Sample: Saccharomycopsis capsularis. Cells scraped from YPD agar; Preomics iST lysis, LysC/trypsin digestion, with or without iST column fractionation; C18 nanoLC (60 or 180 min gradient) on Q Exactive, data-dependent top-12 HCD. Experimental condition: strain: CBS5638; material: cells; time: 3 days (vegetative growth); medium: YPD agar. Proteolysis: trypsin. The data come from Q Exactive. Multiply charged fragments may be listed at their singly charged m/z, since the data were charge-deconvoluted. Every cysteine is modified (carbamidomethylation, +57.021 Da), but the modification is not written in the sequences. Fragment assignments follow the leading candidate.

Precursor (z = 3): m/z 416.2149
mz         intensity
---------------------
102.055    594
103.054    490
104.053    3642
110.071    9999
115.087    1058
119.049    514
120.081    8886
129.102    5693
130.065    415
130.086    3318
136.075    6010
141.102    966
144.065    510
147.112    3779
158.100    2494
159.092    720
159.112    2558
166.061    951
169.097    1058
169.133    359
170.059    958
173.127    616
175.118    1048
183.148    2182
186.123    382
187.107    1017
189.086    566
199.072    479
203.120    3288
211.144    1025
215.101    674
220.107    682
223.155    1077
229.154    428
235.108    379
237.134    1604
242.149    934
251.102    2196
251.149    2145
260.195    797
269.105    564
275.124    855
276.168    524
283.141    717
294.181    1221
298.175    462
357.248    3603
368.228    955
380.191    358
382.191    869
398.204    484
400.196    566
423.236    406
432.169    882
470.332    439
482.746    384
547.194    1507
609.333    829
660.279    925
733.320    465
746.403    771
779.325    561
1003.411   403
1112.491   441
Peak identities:
| m/z | ion |
|---|---|
| 147.112 | y1 |
| 260.195 | y2 |
| 357.248 | y3 |
| 470.332 | y4 |
| 129.102 | y1-H2O |
| 130.086 | y1-NH3 |
| 203.120 | a2 |
| 382.191 | internal MHI |
| 432.169 | internal YMH |
| 547.194 | internal DYMH |
| 104.053 | Imm-M |
| 110.071 | Imm-H |
| 136.075 | Imm-Y |
Call: MVDYMHIPLK
Confidence in the match: 0.90
Alternatives: none
Formula: C57H91N13O14S2
Theoretical neutral mass: 1245.6250 Da
Mass error: -1.7 ppm
Intensity explained: 46%
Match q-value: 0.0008
Precursor neutral mass: 1245.623 Da
Stretches of unproven order: M1-H6